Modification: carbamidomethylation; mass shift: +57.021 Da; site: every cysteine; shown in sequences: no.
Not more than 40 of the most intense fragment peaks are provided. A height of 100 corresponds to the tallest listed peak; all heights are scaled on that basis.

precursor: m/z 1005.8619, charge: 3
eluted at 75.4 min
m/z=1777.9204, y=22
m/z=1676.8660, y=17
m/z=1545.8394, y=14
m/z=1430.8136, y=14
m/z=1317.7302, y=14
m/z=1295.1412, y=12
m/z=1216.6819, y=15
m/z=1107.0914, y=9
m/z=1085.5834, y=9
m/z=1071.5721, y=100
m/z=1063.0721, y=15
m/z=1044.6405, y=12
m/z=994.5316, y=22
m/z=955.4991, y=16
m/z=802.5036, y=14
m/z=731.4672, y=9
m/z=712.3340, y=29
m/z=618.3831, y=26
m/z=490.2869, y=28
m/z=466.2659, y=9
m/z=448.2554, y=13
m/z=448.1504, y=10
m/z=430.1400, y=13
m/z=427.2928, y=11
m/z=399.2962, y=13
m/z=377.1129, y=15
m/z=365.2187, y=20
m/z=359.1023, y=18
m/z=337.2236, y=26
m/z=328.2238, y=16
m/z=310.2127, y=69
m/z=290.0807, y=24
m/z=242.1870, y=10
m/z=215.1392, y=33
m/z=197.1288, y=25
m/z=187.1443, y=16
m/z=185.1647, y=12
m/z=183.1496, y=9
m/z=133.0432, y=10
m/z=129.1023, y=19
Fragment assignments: immonium C(cam) (133.0432), a2 (187.1443), b2-H2O (197.1288), b2 (215.1392), int LK (242.1870), int CE (290.0807), b3-H2O (310.2127), b3 (328.2238), int CES-H2O (359.1023), int PGPI (365.2187), int CES (377.1129), a4 (399.2962), b4 (427.2928), int CESA (448.1504), int PGPIT (466.2659), y4 (490.2869), y5 (618.3831), y6 (731.4672), y7 (802.5036), y18 2+ (994.5316), y9 (1044.6405), y20 2+ (1071.5721), y21 2+ (1107.0914), y11 (1216.6819), y24 2+ (1295.1412), y12 (1317.7302), y13 (1430.8136), y14 (1545.8394), y15 (1676.8660), y16 (1777.9204)
Suggested sequence: LTLVCESAPGPITMDLTGDLEALKKETI [0.99]
Precursor mass error: +2.7 ppm; Intensity explained: 79%; Backbone bonds with an ion: 17 of 27; Protein: Rho GDP-dissociation inhibitor 2 (ARHGDIB, P52566); Residues: 72-99; Species: Homo sapiens; Precursor neutral mass: 3014.564 Da

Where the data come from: The sample analysed here came from Homo sapiens. Recorded for this sample: clinical group: histologically normal; time: adult; material: natural killer cells; extract: basic reversed-phase peptide fractionation; method: basic reversed-phase fractionation, LTQ Orbitrap Elite; fraction: 20. The fragments were produced by HCD.